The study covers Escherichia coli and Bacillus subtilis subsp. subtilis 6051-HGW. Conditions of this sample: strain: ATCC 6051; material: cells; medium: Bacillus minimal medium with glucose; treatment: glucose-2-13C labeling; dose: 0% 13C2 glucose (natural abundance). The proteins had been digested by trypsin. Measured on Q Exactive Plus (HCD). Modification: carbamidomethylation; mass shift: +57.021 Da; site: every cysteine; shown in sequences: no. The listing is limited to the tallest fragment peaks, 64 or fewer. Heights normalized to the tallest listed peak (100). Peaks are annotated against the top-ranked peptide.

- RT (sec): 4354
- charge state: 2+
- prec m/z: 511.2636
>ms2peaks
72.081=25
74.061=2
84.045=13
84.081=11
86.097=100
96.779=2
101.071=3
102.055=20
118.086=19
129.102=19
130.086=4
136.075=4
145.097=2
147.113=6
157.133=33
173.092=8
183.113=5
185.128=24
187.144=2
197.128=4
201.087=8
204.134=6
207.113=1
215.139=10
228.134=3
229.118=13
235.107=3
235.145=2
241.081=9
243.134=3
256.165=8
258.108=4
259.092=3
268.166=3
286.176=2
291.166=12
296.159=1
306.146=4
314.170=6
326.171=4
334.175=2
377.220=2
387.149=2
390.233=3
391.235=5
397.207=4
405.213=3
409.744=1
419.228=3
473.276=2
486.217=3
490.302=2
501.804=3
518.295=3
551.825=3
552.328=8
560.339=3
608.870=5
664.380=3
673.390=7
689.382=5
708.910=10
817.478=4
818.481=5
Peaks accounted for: 118.086 (y1), 185.128 (b2), 256.165 (b3), 419.228 (b4), 518.295 (b5), 229.118 (y2-H2O), 486.217 (y4-H2O), 157.133 (a2), 391.235 (a4), 490.302 (a5), 207.113 (int AY-CO), 228.134 (int VQ), 235.107 (int AY), 241.081 (int EE-H2O), 258.108 (int QE), 259.092 (int EE), 306.146 (int AAY), 334.175 (int AYV), 387.149 (int QEE), 405.213 (int AAYV), 72.081 (imm(V)), 84.045 (imm(E-H2O)), 86.097 (imm(L/I)), 101.071 (imm(Q)), 102.055 (imm(E)), 136.075 (imm(Y))
Sequences that fit:
1. LAAYVQEEV [almost certain]
Modified residues: none
Calculated monoisotopic mass: 1020.5128 Da
Matched intensity: 62%
Cleavages seen: 5 of 8
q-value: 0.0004
Protein match: HPr-like protein Crh (crh, O06976)
Organism: Bacillus subtilis
Precursor neutral mass: 1020.513 Da
Residues whose order the peaks leave open: L1-A2, Q6-E8
Another precursor seems to contribute: LAELTALKEGLVSGK (3+, m/z 510.30): 147.113 (y1), 204.134 (y2), 291.166 (y3), 314.170 (b3), 390.233 (y4), 560.339 (y6), 689.382 (y7), 817.478 (y8)